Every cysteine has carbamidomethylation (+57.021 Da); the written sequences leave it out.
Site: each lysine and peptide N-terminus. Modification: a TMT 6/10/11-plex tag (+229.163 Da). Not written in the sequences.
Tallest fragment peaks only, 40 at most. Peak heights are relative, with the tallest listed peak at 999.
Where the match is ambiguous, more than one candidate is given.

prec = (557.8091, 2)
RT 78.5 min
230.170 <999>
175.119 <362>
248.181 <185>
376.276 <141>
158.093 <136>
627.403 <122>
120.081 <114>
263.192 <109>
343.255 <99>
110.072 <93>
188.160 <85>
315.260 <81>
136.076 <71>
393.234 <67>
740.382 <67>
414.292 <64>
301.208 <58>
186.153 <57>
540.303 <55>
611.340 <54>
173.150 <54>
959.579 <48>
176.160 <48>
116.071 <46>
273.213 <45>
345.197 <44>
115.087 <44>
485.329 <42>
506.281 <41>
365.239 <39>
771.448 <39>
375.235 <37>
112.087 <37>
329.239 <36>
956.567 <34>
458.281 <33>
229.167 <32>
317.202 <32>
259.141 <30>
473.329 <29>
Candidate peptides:
* YFAEVTR [95%]
Theoretical neutral mass: 1113.6021 Da
Intensity explained: 54%
Organism: Emiliania huxleyi
Residues the ladder does not order: V5-T6
Peak annotations:
  112.087 Imm-R-NH3
  120.081 Imm-F
  136.076 Imm-Y
  158.093 y1-NH3
  175.119 y1
  230.170 whole tag
  259.141 y2-NH3
  365.239 a1
  375.235 y3
  393.234 b1
  540.303 b2
  611.340 b3
  740.382 b4

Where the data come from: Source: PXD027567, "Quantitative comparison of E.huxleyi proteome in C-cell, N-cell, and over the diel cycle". Species: Emiliania huxleyi. Enzyme: trypsin. The peptide ions were fragmented by HCD; the mass spectrometer was Q Exactive HF.